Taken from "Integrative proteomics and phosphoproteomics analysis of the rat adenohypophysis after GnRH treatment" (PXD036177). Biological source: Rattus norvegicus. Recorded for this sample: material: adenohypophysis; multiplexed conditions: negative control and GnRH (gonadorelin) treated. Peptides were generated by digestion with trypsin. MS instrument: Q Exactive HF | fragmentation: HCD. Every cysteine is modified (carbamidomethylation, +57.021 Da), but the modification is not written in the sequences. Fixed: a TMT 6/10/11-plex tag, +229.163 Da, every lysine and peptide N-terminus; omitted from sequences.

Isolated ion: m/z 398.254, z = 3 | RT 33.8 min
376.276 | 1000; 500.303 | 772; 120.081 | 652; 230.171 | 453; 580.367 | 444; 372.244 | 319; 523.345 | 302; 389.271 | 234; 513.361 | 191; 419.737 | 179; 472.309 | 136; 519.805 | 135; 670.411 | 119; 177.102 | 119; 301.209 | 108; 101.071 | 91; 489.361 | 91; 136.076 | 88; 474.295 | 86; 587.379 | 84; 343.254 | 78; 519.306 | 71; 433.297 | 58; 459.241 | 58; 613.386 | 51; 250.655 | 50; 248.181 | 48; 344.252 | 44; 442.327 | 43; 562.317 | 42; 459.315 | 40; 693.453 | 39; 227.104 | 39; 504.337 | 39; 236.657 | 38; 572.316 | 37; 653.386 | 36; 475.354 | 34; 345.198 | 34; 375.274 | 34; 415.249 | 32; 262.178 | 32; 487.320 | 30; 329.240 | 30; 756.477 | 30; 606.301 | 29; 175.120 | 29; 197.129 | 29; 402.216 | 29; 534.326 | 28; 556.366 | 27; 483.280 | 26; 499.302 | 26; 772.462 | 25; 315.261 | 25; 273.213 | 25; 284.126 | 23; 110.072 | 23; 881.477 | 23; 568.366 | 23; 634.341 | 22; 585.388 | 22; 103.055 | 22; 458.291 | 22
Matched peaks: y(1)+ (376.28), y(2)+ (523.35), y(2)++ (262.18), y(3)+ (580.37), y(4)+ (693.45), b(1)+ (301.21), b(2)+ (372.24), b(3)+ (500.30), b(4)+ (613.39), b(5)+ (670.41), b(3)-NH3+ (483.28), b(5)-NH3+ (653.39), a(1)+ (273.21), a(2)+ (344.25), a(3)+ (472.31), imm. Q (101.07), imm. F (120.08), intact tag (230.17)
Best hit: AAQLGFK
Est. probability: 99%
Modified residues: only the fixed ones; Molecular formula: C50[13C]8H95N11[15N]2O13; Intensity explained: 65%; Bond coverage: 6 of 6; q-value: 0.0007; Protein: Dihydrolipoyl dehydrogenase, mitochondrial (Dld, Q6P6R2); Protein positions: 60-66; Observed mass: 1191.740 Da; Order taken from the database: none